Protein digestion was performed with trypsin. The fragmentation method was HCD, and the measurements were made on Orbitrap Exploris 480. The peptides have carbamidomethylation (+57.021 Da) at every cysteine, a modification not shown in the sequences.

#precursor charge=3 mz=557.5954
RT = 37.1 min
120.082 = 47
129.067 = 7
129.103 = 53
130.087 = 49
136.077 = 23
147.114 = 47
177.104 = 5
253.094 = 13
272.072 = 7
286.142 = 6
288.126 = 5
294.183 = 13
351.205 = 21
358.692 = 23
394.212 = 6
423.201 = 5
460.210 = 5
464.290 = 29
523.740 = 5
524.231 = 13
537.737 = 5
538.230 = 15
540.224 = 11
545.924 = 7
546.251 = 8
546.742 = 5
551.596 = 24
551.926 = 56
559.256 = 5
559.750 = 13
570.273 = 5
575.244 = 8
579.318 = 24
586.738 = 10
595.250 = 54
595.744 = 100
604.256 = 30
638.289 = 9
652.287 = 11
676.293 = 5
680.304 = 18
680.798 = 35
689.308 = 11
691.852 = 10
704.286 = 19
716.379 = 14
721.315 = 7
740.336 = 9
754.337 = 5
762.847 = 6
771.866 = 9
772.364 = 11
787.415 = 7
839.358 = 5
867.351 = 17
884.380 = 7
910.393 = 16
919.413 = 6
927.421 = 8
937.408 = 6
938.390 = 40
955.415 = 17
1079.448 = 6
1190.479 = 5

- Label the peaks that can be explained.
  595.74 b9-NH3++, 551.93 parent-NH3+++, 595.25 b9-H2O++, 129.10 y1-H2O, 130.09 y1-NH3, 147.11 y1, 120.08 imm F, 938.39 b7-NH3, 680.80 b11-NH3++, 604.26 b9++, 464.29 y4, 579.32 y5, 551.60 parent-H2O+++, 358.69 y6++, 136.08 imm Y, 351.21 y3, 704.29 b5-NH3, 680.30 b11-H2O++, 867.35 b6-NH3, 955.42 b7, 538.23 b8-NH3++, 716.38 y6, 294.18 y2, 253.09 int. HD, 689.31 b11++, 772.36 y12++ M+1, 652.29 b10-NH3++, 691.85 y11++, 771.87 y12++, 927.42 a7, 575.24 b4-NH3, 272.07 b2-NH3, 787.42 y7, 884.38 b6, 721.32 b5, 286.14 int. DIG, 394.21 y7++, 937.41 b7-H2O, 762.85 b12++, 546.74 b8++, 754.34 b12-NH3++, 1190.48 b9-NH3, 288.13 b4-NH3++, 423.20 int. HDIG, 537.74 b8-H2O++

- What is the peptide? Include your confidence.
  QCFREYAHDIGFK (confident)

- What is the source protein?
  Small ribosomal subunit protein uS14 (LOC113504907, A0A7E5WRE7), residues 41 to 53.

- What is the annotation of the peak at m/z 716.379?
  Identity of m/z 716.379: y6 - the last 6 residues (HDIGFK), charge 1+.

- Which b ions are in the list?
  b5, b6, b7, b8, b9, b11 and b12.

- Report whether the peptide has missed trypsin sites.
  After R4; 1 in total.